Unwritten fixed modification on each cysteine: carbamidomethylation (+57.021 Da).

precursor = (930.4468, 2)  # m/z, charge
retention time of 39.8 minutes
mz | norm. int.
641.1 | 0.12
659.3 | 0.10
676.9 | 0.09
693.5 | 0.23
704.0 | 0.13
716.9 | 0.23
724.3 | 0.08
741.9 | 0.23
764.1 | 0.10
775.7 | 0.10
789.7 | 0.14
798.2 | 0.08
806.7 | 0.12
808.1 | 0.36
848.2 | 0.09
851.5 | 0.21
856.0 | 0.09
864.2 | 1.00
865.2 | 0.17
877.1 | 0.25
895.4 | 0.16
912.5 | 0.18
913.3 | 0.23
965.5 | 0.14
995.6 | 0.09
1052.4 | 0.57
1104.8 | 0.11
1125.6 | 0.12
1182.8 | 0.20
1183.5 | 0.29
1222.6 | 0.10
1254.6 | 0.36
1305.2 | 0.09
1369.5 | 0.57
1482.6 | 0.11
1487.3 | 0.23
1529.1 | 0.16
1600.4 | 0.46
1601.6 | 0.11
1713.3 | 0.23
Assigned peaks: 851.5 is y7; 965.5 is y8 +N; 1052.4 is y9 +S; 1183.5 is y10 +M; 1254.6 is y11 +A; 1369.5 is y12 +D; 1482.6 is y13 +I; 741.9 is y13++; 798.2 is y14++ +I; 808.1 is b7; 895.4 is b8 +S; 1487.3 is b13; 1600.4 is b14 +I; 659.3 is b6-H2O
Top hit: TYIIDAMSNM[+15.9949]SDEILK - 99%
Modified residues: oxidation on M10; Monoisotopic mass: 1858.8693 Da; Explained intensity: 46%; Bonds covered: 10 of 15; Protein's organism: Anaerotignum neopropionicum; Residues whose order the peaks leave open: T1-Y2, M10-E13, L15-K16

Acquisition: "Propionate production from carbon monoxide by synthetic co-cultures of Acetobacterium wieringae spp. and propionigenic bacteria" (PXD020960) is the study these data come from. Organisms in this study: Acetobacterium wieringae and Anaerotignum neopropionicum DSM 3847. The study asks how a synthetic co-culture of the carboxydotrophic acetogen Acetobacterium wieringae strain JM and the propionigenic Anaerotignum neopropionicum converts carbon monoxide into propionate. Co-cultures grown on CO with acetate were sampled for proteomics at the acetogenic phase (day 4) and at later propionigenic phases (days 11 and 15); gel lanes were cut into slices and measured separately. Cleaved with trypsin. The peptide ions were fragmented by CID; the mass spectrometer was LTQ Orbitrap. Expect fragment mass errors of up to 0.5 m/z.